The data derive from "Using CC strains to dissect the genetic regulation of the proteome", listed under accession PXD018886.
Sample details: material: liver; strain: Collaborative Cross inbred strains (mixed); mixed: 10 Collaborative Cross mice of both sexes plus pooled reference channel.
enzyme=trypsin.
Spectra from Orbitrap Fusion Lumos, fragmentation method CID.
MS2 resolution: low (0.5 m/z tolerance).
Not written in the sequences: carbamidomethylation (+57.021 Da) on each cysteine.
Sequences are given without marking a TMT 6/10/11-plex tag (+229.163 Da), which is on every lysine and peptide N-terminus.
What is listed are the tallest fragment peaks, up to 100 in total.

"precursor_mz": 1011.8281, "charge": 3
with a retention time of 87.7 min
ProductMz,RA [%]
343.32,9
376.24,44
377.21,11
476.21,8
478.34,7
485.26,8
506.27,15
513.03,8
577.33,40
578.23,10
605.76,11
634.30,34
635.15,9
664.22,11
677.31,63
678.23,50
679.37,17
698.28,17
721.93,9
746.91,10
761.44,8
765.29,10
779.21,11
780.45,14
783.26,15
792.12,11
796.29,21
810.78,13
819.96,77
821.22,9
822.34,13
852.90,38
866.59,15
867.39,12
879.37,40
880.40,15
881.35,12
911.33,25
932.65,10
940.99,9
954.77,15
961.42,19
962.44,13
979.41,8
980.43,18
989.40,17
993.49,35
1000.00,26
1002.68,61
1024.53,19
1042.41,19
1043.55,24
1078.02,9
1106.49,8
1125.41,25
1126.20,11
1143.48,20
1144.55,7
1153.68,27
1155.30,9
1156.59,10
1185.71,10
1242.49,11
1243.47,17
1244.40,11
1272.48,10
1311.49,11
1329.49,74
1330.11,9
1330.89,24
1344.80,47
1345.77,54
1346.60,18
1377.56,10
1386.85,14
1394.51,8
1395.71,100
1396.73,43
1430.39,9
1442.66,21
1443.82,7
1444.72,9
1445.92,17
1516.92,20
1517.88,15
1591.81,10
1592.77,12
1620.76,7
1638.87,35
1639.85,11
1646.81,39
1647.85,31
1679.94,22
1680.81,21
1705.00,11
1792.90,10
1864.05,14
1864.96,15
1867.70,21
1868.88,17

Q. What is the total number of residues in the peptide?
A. 27 residues in total.

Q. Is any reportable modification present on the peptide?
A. No modification to report.

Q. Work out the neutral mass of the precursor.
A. Multiplying (m/z − 1.00728) by 3 gives a neutral mass of 3032.462 Da.

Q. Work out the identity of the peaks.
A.
476.21 y4
577.33 y5
578.23 y5 iso1
634.30 b10(2+)
664.22 y6
721.93 y14(2+)
765.29 y7
783.26 b5
796.29 b13(2+)
819.96 y16(2+)
822.34 y8
852.90 b14(2+)
879.37 y9
880.40 y9 iso1
911.33 b6
940.99 y19(2+)
1024.53 b7
1078.02 b18(2+)
1106.49 b19(2+)
1125.41 y11
1153.68 b8
1185.71 b21(2+)
1272.48 y12
1329.49 y13
1377.56 b11-H2O or b25-H2O(2+)
1386.85 b25(2+)
1395.71 b11
1396.73 b11 iso1
1430.39 b26(2+)
1442.66 y14
1443.82 y14 iso1
1591.81 b13
1592.77 b13 iso1
1620.76 y16-H2O
1638.87 y16
1639.85 y16 iso1
1705.00 b14

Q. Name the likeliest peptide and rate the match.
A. STTTYQLEGGQPVIGFDMGGTSTDVSR
Confidence in the match: 0.99

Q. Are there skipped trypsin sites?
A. No site was missed.

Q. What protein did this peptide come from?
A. 5-oxoprolinase (Oplah, Q8K010), residues 298 to 324.

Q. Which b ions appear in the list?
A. b5, b6, b7, b8, b10, b11, b13, b14, b18, b19, b21, b25 and b26.

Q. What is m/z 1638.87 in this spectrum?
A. That peak, m/z 1638.87, is y16: the last 16 residues (PVIGFDMGGTSTDVSR), charge 1+.